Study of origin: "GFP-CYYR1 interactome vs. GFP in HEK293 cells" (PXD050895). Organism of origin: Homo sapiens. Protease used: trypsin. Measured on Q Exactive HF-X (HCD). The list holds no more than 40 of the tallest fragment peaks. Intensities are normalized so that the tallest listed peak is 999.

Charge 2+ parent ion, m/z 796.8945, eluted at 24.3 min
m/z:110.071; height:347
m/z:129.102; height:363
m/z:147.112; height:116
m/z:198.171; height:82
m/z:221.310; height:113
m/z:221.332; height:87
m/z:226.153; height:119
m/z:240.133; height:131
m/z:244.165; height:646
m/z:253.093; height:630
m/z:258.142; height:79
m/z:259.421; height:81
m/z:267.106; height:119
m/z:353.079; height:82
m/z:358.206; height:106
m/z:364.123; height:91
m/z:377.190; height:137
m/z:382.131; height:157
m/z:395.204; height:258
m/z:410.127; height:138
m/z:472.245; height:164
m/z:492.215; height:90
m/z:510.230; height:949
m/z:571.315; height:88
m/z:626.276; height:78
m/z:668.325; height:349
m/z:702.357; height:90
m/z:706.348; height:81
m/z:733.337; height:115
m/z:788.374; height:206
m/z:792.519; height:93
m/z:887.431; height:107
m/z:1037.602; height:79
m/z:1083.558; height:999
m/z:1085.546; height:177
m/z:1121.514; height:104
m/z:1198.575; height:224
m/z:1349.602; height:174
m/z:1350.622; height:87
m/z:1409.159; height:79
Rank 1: KEHDPVGQMVNNPK
Confidence: 98%
Other possibilities: none close
Monoisotopic mass: 1591.7777 Da
Share of listed intensity explained: 84%
Species: Homo sapiens
Measured neutral mass: 1591.774 Da
Stretches of unproven order: K1-E2, P5-V6, G7-Q8
Fragment annotation: 147.112 -> y1; 244.165 -> y2; 358.206 -> y3; 472.245 -> y4; 571.315 -> y5; 702.357 -> y6; 887.431 -> y8; 1083.558 -> y10; 1198.575 -> y11; 668.325 -> y12^2; 258.142 -> b2; 395.204 -> b3; 510.230 -> b4; 706.348 -> b6; 1121.514 -> b10; 1349.602 -> b12; 129.102 -> y1-H2O; 226.153 -> y2-H2O; 240.133 -> b2-H2O; 377.190 -> b3-H2O; 492.215 -> b4-H2O; 788.374 -> precursor-NH3^2; 253.093 -> internal HD; 267.106 -> internal EH; 364.123 -> internal EHD-H2O; 382.131 -> internal EHD; 110.071 -> immonium H